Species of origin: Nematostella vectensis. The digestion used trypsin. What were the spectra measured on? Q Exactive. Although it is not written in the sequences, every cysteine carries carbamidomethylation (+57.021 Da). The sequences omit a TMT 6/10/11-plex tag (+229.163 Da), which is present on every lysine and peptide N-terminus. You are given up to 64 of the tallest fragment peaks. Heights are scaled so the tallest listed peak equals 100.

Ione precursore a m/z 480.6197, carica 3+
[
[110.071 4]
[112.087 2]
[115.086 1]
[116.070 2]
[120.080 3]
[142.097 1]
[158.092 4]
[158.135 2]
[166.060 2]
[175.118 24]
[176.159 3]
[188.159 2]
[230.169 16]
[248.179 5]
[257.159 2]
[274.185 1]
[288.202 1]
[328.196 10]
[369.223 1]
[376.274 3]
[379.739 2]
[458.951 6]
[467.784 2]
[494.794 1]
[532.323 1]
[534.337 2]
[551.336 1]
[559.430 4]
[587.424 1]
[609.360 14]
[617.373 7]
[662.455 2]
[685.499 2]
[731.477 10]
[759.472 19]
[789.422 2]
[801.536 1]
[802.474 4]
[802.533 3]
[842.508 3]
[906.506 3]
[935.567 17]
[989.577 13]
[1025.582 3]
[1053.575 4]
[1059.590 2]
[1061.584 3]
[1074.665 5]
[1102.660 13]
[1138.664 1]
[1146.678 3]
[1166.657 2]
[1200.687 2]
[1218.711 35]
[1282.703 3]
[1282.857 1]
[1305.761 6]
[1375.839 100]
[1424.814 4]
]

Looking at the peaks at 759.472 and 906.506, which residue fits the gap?
Spacing 147.034 -> methionine (M) with oxidation, residue mass 147.035.

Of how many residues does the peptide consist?
8 residues in total.

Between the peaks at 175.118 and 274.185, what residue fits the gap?
The gap amounts to 99.067; the matching residue is valine (V) at residue mass 99.068.

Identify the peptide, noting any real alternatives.
KGDM[+15.9949]FLVR (confidence 99%)

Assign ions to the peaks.
175.12 [y1+]; 759.47 [b3+]; 230.17 [whole tag]; 1102.66 [b6-CH4SO+]; 989.58 [b5-CH4SO+]; 731.48 [a3+]; 617.37 [y5-CH4SO+]; 158.09 [y1-NH3+]; 559.43 [a1+]; 1053.58 [b5+]; 120.08 [imm. F]; 1025.58 [a5+]; 842.51 [b4-CH4SO+]; 906.51 [b4+]; 112.09 [imm. R-NH3]; 257.16 [y2-NH3+]; 534.34 [y4+]; 789.42 [y7-CH4SO+]; 1166.66 [b6+]; 1138.66 [a6+]; 587.42 [b1+]; 274.19 [y2+]